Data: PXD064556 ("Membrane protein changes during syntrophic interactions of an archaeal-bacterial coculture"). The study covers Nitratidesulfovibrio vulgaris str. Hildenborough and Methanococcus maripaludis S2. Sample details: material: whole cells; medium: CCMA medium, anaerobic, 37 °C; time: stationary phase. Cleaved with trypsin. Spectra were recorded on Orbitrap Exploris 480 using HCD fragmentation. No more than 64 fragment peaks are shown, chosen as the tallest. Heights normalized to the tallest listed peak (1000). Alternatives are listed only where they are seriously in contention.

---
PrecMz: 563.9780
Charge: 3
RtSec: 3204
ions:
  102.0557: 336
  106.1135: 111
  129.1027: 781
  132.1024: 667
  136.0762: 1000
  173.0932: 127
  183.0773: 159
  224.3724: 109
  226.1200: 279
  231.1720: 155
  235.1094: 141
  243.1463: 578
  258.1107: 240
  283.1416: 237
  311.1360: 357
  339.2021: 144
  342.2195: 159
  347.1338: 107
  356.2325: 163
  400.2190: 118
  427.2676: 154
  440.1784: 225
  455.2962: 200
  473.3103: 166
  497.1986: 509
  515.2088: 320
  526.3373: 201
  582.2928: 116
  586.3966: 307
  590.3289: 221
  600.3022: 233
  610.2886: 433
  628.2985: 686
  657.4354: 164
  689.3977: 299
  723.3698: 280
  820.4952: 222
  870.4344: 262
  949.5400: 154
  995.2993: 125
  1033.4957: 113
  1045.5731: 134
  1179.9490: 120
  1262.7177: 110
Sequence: EAGAEGIIEYALNKVI
Estimated probability: 0.99
Modified residues: none | Molecular formula: C76H124N18O25 | Monoisotopic mass: 1688.8985 Da | Error: +8.1 ppm | Source protein: ATP phosphoribosyltransferase (hisG, P62364) | Observed mass: 1688.912 Da
Assigned peaks:
102.0557: a1
132.1024: y1
136.0762: immonium Y
173.0932: a2
183.0773: b2-H2O
231.1720: y2
235.1094: internal YA
243.1463: internal NK
258.1107: b3
311.1360: b4-H2O
356.2325: internal LNK
427.2676: internal ALNK
440.1784: b5-H2O
473.3103: y4
497.1986: b6-H2O
515.2088: b6
586.3966: y5
600.3022: a7
610.2886: b7-H2O
628.2985: b7
657.4354: y6
723.3698: b8-H2O
820.4952: y7
870.4344: b9
949.5400: y8
1033.4957: b10